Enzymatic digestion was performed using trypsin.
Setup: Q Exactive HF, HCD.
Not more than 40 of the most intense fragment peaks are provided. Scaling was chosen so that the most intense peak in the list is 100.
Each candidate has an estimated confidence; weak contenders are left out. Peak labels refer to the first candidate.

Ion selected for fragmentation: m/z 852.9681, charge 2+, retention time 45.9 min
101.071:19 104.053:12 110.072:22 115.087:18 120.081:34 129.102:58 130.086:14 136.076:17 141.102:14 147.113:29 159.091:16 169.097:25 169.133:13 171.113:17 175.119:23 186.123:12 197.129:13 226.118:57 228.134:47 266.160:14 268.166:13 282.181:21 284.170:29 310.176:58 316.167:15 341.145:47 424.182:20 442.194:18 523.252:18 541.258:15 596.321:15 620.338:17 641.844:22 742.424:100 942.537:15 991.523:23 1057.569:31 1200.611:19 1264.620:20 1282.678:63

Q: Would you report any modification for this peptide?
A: Affirmative: cyclisation to pyroglutamate on the N-terminus.

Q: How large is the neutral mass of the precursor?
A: Evaluating 2 × (m/z − 1.00728) gives 1703.922 Da.

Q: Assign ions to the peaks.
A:
147.113,y1+
284.170,y2+
742.424,y6+
942.537,y8+
1057.569,y9+
1282.678,y11+
641.844,y11++
310.176,b3+
129.102,y1-H2O+
130.086,y1-NH3+
266.160,y2-H2O+
282.181,a3+
169.133,internal-VP-CO
197.129,internal-VP
226.118,internal-PQ
341.145,internal-PQD
442.194,internal-PQDT
541.258,internal-PQDTV
596.321,internal-PFTLH
101.071,immonium Q
110.072,immonium H
120.081,immonium F

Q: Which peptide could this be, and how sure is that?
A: (-17.03)-QVVLPQDTVPFTLHK
Reliability: 0.99
Competing matches: -

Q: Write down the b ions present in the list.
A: b3.

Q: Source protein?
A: Endonuclease/exonuclease/phosphatase domain-containing protein (PCOR1329_LOCUS27251, A0ABN9S7Q5, Prorocentrum cordatum), residues 267 to 281.

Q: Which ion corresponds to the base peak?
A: m/z 742.424 represents y6+, namely the last 6 residues (PFTLHK), charge 1+.